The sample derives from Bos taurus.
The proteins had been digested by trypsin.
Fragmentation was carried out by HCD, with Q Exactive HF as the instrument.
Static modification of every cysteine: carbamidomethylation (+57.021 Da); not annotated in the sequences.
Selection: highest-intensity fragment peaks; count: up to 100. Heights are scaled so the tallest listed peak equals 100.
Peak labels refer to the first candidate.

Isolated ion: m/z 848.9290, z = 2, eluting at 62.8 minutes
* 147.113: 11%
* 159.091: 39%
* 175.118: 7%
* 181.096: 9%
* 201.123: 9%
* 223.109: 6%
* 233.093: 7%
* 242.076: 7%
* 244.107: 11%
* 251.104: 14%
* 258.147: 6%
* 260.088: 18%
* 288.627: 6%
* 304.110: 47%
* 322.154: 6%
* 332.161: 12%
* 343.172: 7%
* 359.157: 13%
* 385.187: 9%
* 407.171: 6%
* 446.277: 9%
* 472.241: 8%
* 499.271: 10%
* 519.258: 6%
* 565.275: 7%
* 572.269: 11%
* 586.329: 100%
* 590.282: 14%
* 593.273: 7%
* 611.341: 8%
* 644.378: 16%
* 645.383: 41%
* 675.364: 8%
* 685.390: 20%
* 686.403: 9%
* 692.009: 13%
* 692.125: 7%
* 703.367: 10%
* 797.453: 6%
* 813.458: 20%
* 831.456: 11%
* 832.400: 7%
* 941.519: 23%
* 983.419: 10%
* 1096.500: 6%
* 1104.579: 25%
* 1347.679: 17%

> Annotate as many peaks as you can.
* 175.118 = y1
* 586.329 = y6
* 685.390 = y7
* 813.458 = y8
* 941.519 = y9
* 1104.579 = y10
* 1347.679 = y12
* 251.104 = b2
* 593.273 = b5
* 233.093 = b2-H2O
* 332.161 = b3-H2O
* 223.109 = a2
* 565.275 = a5
* 244.107 = int GW
* 258.147 = int SGL
* 407.171 = int GWY
* 519.258 = int YQQV
* 159.091 = immonium W

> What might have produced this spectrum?
YSVGWYQQVPGSGLR
Confidence: 0.99
Not ruled out: nothing close

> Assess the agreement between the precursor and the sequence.
The mass error is +3.9 ppm, as the calculated m/z is 848.9257.